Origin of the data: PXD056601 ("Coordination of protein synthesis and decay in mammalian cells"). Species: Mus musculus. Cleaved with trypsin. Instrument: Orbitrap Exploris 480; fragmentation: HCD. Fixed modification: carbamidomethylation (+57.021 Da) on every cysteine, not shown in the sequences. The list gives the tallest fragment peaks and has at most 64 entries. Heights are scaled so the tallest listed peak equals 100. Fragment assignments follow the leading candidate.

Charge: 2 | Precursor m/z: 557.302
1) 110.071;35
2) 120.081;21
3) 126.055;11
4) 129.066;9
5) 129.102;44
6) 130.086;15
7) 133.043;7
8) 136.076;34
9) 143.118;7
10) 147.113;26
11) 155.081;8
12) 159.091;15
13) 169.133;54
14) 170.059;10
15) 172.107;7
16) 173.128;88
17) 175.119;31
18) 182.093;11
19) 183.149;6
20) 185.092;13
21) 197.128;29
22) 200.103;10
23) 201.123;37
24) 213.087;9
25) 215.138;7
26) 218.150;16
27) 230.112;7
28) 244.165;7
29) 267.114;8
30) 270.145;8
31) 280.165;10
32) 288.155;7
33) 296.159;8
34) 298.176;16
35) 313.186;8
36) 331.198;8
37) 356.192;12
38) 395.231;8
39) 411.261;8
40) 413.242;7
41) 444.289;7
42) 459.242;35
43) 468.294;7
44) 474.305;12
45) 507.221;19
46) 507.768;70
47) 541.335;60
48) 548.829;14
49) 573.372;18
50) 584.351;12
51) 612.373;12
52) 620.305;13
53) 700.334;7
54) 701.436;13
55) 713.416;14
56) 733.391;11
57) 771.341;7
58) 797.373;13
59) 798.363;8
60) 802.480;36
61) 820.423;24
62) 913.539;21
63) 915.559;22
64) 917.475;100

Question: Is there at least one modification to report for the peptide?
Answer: No modifications to list.

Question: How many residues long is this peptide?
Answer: Residues: 10.

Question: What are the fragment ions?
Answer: 147.113 is y1 +K, 218.150 is y2 +A, 507.221 is y4 +CE, 620.305 is y5 +L, 733.391 is y6 +L, 820.423 is y7 +S, 917.475 is y8 +P, 459.242 is y8^2, 507.768 is y9^2 +P, 197.128 is b2 +VP, 129.102 is y1-18, 130.086 is y1-17, 201.123 is y2-17, 169.133 is a2, 280.165 is internal PSL-18, 298.176 is internal PSL, 395.231 is internal PPSL, 411.261 is internal PSLL, 700.334 is internal PSLLCE, 133.043 is immonium C(cam)

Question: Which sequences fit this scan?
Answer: VPPSLLCEAK, 99%
Probably co-isolated: QAITQVVISR (2+), giving 175.119 is y1, 200.103 is b2, 313.186 is b3, 474.305 is y4, 573.372 is y5, 802.480 is y7, 915.559 is y8